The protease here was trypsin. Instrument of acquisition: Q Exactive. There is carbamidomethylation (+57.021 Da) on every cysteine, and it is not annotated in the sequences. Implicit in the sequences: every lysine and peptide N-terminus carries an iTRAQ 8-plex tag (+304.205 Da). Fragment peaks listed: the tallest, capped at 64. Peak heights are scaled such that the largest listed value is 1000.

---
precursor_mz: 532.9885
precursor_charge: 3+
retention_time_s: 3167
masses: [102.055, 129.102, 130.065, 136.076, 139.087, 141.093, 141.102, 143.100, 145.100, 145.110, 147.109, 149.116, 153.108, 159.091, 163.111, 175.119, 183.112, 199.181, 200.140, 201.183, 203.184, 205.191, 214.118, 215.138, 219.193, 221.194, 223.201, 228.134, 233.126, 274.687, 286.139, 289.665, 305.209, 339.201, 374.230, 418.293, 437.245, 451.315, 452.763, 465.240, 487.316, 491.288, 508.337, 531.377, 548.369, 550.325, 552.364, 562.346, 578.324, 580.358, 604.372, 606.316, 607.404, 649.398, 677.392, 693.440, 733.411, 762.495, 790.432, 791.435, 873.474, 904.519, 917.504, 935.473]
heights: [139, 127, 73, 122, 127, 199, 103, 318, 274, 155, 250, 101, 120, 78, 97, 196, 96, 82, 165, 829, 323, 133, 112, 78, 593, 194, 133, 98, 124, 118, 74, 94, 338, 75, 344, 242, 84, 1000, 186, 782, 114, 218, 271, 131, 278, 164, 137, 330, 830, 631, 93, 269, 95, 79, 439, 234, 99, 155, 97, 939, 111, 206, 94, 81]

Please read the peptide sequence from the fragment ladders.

The precursor m/z of 532.9885 at charge 3+ translates to a neutral mass of 1595.944 Da.

y ions read from the C-terminal end; the starting point is water plus a proton (19.018):
y1 451.315: +432.297 = K(+304.21)
y2 580.358: +129.043 = E
y3 693.440: +113.082 = L/I
Last y -> MH+ (whole peptide): 903.51 = a gap of unknown composition

Here is the b series, read from the N-terminus and starting from a proton (1.007):
b1 465.240: +464.233 = C(+57.02) with the terminal +304.21
b2 578.324: +113.084 = L/I
b3 677.392: +99.068 = V
b4 791.435: +114.043 = N
b5 904.519: +113.084 = L/I
From the last b ion to the whole peptide (MH+, less water): 674.42 = a gap of unknown composition

Answer: the peptide is CLVNLIEK, with calculated mass 1595.953 Da. The steps do not tell L from I, so the letters chosen there are not shown by the ladders.

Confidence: 99%
Annotation:
m/z 102.055: imm(E)
m/z 305.209: cleaved tag
m/z 437.245: a1
m/z 451.315: y1
m/z 465.240: b1
m/z 550.325: a2
m/z 562.346: y2-H2O
m/z 578.324: b2
m/z 580.358: y2
m/z 649.398: a3
m/z 677.392: b3
m/z 693.440: y3
m/z 791.435: b4
m/z 904.519: b5